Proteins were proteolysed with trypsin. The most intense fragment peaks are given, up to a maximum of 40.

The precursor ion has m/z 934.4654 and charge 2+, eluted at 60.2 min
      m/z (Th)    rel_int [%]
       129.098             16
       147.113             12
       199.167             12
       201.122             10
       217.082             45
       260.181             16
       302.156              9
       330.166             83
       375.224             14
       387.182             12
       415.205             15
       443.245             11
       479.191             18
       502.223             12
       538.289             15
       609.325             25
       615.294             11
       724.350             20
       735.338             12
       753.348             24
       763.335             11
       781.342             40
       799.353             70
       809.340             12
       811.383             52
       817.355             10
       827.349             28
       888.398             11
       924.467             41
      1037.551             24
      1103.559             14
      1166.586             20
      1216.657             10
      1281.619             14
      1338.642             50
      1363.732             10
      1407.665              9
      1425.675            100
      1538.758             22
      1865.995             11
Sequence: TDIISGDELLSDAYDLK (99%)
Mods: none; Error: +3.4 ppm; Share of listed intensity explained: 60%; Precursor neutral mass: 1866.916 Da; Specificity: one end was not made by the enzyme
Fragment annotation: 147.113 -> y1; 201.122 -> internal IS; 217.082 -> b2; 330.166 -> b3; 375.224 -> y3; 443.245 -> b4; 538.289 -> y4; 609.325 -> y5; 724.350 -> y6; 811.383 -> y7; 924.467 -> y8; 1037.551 -> y9; 1166.586 -> y10; 1281.619 -> y11; 1338.642 -> y12; 1407.665 -> y13-H2O; 1425.675 -> y13; 1538.758 -> y14